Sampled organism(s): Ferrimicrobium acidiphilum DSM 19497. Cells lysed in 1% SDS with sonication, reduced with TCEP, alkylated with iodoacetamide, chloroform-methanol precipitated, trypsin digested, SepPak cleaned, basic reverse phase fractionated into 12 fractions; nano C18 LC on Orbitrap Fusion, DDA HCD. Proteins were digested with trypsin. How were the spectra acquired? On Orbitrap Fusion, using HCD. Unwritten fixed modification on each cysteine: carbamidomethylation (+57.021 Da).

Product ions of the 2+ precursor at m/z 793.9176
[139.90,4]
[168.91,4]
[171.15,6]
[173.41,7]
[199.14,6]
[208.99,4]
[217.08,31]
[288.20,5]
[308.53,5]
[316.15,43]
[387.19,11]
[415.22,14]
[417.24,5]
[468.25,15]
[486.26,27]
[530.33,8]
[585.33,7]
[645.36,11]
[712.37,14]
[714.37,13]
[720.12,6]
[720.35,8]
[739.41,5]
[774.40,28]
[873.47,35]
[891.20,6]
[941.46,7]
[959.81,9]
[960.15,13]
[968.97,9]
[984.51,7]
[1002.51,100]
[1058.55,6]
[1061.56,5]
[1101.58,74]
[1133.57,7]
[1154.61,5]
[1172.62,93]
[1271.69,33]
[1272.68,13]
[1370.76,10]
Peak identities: 171.15 = internal-VV-CO, 199.14 = internal-VV, 217.08 = b2+, 288.20 = y2+, 316.15 = b3+, 415.22 = b4+, 417.24 = y3+, 468.25 = b5-H2O+, 486.26 = b5+, 530.33 = y4+, 585.33 = b6+, 645.36 = y5+, 714.37 = b7+, 774.40 = y6+, 873.47 = y7+, 984.51 = y8-H2O+, 1002.51 = y8+, 1101.58 = y9+, 1154.61 = y10-H2O+, 1172.62 = y10+, 1271.69 = y11+, 1370.76 = y12+
Peptide: SEVVAVEVEDLEIR
Certainty: secure
PTMs: none; Formula: C68H115N17O26; Calculated monoisotopic mass: 1585.8199 Da; Precursor error: +0.5 ppm; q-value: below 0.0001; Protein match: Sulfate/thiosulfate import ATP-binding protein CysA (cysA1, A0A0D8FWU0); Organism: Ferrimicrobium acidiphilum; Order not fixed by the main ion series: S1-E2, I13-R14